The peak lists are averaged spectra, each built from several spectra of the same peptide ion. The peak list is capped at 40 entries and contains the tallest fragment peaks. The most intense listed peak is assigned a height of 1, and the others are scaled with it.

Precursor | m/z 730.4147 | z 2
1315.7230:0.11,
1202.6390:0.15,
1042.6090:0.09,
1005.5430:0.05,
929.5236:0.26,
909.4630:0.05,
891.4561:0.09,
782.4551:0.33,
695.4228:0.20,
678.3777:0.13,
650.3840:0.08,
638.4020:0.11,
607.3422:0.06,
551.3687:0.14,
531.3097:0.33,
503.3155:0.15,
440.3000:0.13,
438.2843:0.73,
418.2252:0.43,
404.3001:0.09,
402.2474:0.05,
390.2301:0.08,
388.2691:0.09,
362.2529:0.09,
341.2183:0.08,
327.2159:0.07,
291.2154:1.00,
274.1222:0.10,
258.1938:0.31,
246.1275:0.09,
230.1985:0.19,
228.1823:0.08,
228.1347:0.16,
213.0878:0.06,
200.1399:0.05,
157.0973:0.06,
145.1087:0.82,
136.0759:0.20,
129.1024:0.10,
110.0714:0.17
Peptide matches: {"(+144.10)-IC(+57.02)LFSGSIFK(+144.10)": 0.99}
Chemical formula: C63[13C]6H110N14[15N]2O16S; Calculated mass: 1458.8148 Da; Taxon: Plasmodium falciparum; Residues the ladder does not order: none
Explained peaks: {"y1": 291.2154, "y2": 438.2843, "y3": 551.3687, "y4": 638.4020, "y5": 695.4228, "y6": 782.4551, "y7": 929.5236, "y8": 1042.6090, "y9": 1202.6390, "b1": 258.1938, "b2": 418.2252, "b3": 531.3097, "b4": 678.3777, "b7": 909.4630, "b7-H2O": 891.4561, "a1": 230.1985, "a2": 390.2301, "a3": 503.3155, "a4": 650.3840, "internal C(+57.02)L-CO": 246.1275, "internal C(+57.02)L": 274.1222, "cleaved tag": 145.1087}

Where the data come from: In terms of species, the sample is from Plasmodium falciparum. The data were collected using HCD fragmentation.